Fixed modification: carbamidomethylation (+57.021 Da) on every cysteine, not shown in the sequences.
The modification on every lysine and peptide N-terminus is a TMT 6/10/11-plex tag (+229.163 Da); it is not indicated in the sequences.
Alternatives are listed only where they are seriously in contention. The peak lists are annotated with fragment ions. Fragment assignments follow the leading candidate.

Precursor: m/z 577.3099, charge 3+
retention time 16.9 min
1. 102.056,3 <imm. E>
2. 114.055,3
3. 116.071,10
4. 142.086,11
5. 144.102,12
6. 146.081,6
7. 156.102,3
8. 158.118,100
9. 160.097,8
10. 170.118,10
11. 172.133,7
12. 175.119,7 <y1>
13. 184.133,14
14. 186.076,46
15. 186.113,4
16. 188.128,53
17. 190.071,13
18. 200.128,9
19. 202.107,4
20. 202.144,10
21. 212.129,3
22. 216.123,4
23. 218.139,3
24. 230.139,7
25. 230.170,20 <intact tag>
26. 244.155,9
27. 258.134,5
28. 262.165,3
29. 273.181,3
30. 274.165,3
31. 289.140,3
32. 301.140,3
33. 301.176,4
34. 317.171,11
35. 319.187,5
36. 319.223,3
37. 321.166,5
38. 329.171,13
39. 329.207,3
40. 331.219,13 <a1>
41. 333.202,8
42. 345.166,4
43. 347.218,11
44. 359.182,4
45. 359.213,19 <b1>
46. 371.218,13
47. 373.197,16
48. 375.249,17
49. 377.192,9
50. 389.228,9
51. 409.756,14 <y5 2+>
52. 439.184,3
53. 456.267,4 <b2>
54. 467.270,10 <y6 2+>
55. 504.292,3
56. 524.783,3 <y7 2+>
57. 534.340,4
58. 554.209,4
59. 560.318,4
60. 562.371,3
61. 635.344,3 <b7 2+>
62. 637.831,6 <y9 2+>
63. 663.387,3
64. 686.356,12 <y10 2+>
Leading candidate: EPPEDDKASQR
ID confidence: 0.90
Molecular formula: C67[13C]8H122N18[15N]2O26
Monoisotopic mass: 1728.9048 Da
Error: +1.8 ppm
Bonds covered: 7 of 10
Protein: Calsequestrin-1 (Casq1, O09165)
Species: Mus musculus
Measured neutral mass: 1728.908 Da
Residues whose order the peaks leave open: P3-E4, A8-Q10

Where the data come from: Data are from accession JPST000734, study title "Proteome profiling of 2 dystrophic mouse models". The sample under study is from Mus musculus. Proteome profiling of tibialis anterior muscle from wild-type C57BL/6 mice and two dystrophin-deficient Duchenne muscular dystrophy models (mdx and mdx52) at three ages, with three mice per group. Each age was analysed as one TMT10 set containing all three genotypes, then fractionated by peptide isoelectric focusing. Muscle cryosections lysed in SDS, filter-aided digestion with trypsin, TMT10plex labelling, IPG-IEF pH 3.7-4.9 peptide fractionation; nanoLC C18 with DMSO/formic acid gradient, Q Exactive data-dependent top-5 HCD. Sample details: strain: C57BL/6 background; material: tibialis anterior muscle; health: mixed: healthy and Duchenne muscular dystrophy models; time: 80 weeks of age; multiplexed genotypes: wild type, mdx, mdx52 (3 mice each); fraction: IEF fraction 35. Peptides were generated by digestion with trypsin. How were the spectra acquired? On Q Exactive, using HCD.